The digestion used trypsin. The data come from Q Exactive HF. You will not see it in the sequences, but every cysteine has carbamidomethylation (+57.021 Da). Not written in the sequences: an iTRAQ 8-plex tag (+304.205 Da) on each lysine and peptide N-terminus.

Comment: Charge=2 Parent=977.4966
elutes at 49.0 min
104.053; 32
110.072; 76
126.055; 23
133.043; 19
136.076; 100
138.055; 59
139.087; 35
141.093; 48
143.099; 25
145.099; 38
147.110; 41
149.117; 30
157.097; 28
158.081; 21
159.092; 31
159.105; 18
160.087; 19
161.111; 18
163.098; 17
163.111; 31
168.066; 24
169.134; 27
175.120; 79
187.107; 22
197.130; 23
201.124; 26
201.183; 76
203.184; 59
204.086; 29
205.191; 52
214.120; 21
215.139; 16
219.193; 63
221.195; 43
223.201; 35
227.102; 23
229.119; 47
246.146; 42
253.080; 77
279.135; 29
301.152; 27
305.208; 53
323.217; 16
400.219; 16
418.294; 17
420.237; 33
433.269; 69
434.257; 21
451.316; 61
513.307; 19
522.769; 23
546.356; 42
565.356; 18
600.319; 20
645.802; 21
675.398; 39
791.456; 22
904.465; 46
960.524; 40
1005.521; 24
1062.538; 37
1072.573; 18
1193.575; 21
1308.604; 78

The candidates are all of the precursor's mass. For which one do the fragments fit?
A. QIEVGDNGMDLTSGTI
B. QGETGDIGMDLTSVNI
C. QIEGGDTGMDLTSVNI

Pick C, QIEGGDTGMDLTSVNI.

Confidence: secure, 99%
Marked peaks: imm(M) 104.053, y2-NH3 229.119, y2 246.146, int(SVN) 301.152, b1 433.269, b2 546.356, b3 675.398, b6 904.465, b7 1005.521, b8 1062.538, b9 1193.575, b10 1308.604